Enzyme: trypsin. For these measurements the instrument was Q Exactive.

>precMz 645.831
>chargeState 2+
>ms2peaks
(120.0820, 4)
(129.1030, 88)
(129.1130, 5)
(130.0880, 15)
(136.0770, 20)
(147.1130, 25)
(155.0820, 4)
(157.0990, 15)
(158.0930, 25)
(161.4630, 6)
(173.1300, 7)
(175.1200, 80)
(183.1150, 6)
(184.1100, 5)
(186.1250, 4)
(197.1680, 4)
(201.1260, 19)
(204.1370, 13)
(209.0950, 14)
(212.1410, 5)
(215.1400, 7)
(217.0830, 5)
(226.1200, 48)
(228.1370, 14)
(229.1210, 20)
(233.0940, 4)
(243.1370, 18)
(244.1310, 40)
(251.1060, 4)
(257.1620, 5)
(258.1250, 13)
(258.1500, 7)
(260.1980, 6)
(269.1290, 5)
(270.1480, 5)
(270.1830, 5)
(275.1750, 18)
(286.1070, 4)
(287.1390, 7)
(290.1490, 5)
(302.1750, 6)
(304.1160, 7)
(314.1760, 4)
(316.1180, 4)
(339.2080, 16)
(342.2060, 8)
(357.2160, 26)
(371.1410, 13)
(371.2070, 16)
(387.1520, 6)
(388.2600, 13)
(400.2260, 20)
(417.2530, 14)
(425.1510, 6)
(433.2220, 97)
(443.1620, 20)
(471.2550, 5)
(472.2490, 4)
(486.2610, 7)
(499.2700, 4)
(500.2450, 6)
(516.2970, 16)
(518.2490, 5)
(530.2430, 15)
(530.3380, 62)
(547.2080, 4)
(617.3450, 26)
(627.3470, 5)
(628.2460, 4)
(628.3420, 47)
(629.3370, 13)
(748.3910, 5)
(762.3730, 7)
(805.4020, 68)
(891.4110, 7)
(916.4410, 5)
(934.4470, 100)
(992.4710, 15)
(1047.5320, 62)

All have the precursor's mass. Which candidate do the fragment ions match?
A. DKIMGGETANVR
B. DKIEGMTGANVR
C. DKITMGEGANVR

Option B, DKIEGMTGANVR. Matched b and y fragment ions: 5 for A, 10 for B and 6 for C.

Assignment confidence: 0.99
Fragment ions:
175.1200 y1
516.2970 y5
617.3450 y6
748.3910 y7
805.4020 y8
934.4470 y9
1047.5320 y10
244.1310 b2
357.2160 b3
486.2610 b4
158.0930 y1-NH3
257.1620 y2-NH3
371.2070 y3-NH3
499.2700 y5-NH3
916.4410 y9-H2O
226.1200 b2-H2O
339.2080 b3-H2O
215.1400 internal IE-CO
243.1370 internal IE
129.1130 imm. R